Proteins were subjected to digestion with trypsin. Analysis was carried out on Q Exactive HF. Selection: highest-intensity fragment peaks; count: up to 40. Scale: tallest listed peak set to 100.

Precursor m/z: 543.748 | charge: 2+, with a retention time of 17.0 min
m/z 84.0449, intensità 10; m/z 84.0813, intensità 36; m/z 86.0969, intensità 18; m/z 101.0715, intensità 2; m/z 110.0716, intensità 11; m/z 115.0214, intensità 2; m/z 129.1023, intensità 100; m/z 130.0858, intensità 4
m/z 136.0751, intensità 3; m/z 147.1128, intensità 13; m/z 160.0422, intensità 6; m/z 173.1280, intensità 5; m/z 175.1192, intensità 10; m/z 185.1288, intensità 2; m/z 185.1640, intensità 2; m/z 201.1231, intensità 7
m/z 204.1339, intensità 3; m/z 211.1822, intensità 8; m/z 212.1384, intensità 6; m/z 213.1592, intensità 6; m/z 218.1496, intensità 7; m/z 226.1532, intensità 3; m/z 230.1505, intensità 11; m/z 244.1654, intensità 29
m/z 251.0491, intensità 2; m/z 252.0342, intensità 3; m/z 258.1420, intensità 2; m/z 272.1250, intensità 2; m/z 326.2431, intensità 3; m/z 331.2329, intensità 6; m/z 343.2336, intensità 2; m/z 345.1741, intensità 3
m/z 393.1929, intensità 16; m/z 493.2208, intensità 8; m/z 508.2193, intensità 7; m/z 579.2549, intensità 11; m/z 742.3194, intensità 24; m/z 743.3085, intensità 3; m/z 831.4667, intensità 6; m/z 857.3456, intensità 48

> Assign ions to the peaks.
175.1192 y1 +R | 393.1929 y3 +MS | 508.2193 y4 +D | 579.2549 y5 +A | 742.3194 y6 +Y | 857.3456 y7 +D | 493.2208 y8^2 +K | 230.1505 b2 +TK | 345.1741 b3 +D | 212.1384 b2-H2O | 84.0813 imm. K-NH3 | 136.0751 imm. Y

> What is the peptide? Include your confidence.
TKDYADMSR
Confidence: 99%